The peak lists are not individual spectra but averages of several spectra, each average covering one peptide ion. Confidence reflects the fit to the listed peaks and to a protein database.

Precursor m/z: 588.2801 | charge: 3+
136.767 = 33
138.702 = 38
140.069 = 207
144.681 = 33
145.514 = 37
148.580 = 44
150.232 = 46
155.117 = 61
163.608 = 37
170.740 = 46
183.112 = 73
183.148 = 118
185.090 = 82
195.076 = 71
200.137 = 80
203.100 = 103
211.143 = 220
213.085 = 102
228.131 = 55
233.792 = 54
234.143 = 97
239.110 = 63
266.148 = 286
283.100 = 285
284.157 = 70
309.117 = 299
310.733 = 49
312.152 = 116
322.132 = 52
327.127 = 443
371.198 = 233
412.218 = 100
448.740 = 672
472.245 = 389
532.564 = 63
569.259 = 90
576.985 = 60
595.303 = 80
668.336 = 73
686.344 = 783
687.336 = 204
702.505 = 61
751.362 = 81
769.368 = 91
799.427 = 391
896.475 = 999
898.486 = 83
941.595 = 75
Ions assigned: 234.14 y2; 371.20 y3; 472.25 y4; 686.34 y6; 799.43 y7; 896.48 y8; 448.74 y8++; 668.34 y6-H2O; 213.09 b2-H2O; 327.13 b3-H2O; 569.26 b5-H2O; 769.37 b7-H3PO4; 203.10 a2; 183.15 internal LP-CO; 200.14 internal NL-CO; 211.14 internal LP; 228.13 internal NL; 239.11 internal TH
Proposed peptide: ETNLES(+79.97)LPLVDTHSK
Assignment confidence: medium
Other contenders: ET(+79.97)NLESLPLVDTHSK (very low)
These differ only in where the modification sits.
Protein: Vimentin (Vim, P20152) | Residues: 425-439

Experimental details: The sample comes from Mus musculus. Peptides were fragmented with HCD.